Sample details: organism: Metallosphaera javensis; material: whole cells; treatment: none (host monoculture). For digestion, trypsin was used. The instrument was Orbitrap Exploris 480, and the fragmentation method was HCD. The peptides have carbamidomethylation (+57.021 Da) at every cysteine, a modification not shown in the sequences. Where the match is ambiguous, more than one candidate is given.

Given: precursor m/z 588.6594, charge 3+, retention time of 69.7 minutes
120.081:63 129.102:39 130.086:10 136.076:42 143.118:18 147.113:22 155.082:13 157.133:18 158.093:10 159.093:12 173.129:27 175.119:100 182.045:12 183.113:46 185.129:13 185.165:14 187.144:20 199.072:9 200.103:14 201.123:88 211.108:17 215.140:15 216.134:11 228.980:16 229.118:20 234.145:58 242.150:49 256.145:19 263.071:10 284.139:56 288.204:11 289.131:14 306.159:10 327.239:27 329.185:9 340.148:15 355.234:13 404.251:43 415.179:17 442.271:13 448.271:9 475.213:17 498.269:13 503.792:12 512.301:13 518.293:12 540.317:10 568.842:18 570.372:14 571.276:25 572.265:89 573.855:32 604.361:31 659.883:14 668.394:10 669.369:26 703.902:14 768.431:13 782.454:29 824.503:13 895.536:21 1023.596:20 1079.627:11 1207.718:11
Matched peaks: 175.119 y1, 201.123 a2, 604.361 y10++, 782.454 y6, 669.369 y5, 895.536 y7, 1023.596 y8, 229.118 b2, 568.842 y9++, 211.108 b2-H2O, 340.148 b3-H2O, 659.883 y11-NH3++, 355.234 internal-LQI, 768.431 y13++, 512.301 y8++, 503.792 y8-NH3++, 1207.718 y10, 668.394 y11++, 158.093 y1-NH3, 448.271 y7++
Putative peptide: EVEAQALQIIHE[Methyl]LTR, probability 50%